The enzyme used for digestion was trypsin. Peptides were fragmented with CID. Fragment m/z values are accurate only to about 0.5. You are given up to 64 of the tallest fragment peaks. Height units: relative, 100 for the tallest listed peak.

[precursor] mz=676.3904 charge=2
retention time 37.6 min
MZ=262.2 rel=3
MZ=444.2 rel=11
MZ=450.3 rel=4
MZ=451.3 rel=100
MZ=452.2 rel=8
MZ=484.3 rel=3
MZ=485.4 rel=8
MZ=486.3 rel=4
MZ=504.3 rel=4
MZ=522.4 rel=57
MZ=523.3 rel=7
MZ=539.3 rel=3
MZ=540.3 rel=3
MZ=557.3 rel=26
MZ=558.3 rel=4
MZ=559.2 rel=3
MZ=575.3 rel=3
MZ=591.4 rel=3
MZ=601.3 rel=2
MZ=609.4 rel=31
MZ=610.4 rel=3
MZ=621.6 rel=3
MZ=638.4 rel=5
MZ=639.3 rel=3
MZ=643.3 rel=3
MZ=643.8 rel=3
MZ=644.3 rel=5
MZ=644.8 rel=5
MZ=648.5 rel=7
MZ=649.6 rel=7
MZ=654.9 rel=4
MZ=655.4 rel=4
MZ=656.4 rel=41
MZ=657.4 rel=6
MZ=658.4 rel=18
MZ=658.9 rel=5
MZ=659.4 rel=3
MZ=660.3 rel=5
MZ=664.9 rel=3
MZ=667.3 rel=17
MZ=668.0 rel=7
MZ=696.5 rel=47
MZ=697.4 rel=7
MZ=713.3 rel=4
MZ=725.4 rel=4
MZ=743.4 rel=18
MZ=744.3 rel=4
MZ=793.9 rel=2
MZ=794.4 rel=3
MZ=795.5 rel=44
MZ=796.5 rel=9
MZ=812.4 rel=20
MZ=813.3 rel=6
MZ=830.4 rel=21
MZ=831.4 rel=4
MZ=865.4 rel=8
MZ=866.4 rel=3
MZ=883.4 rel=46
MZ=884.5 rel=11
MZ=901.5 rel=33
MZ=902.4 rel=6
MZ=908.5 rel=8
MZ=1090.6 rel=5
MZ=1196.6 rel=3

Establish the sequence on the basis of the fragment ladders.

A precursor at m/z 676.3904 with charge 2+ means a neutral mass of 1350.766 Da.

Starting from water plus a proton (19.018), the y series reads from the C-terminus:
y1 451.3: +432.3 = K(+304.21)
y2 522.4: +71.1 = A
y3 609.4: +87.0 = S
y4 696.5: +87.1 = S
y5 795.5: +99.0 = V
y6 908.5: +113.0 = L/I
Difference between MH+ and the last y ion: 443.3 = a gap, not read here

b fragments, read from the N-terminus, starting with one proton (1.007):
b? 444.2: +443.2 = a gap, not read here
b? 557.3: +113.1 = L/I
b? 656.4: +99.1 = V
b? 743.4: +87.0 = S
b? 830.4: +87.0 = S
b? 901.5: +71.1 = A
The last b ion falls 432.3 short of MH+ minus water, which corresponds to K(+304.21)

Partial sequence: <gap 443.2>LVSSAK[TMTpro]. Any L could be I.

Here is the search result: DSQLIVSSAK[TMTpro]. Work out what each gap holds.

443.2: DSQL, 443.202 by calculation
The peptide's calculated mass is 1350.768 Da.

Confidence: 99%
Fragment annotation:
444.2,b4
451.3,y1
452.2,y1 isotope
504.3,y2-18
522.4,y2
523.3,y2 isotope
539.3,b5-18
557.3,b5
558.3,b5 isotope
591.4,y3-18
609.4,y3
610.4,y3 isotope
638.4,b6-18
656.4,b6
657.4,b6 isotope
667.3,parent-18^2
696.5,y4
697.4,y4 isotope
725.4,b7-18
743.4,b7
744.3,b7 isotope
795.5,y5
796.5,y5 isotope
812.4,b8-18
830.4,b8
831.4,b8 isotope
883.4,b9-18
901.5,b9
902.4,b9 isotope
908.5,y6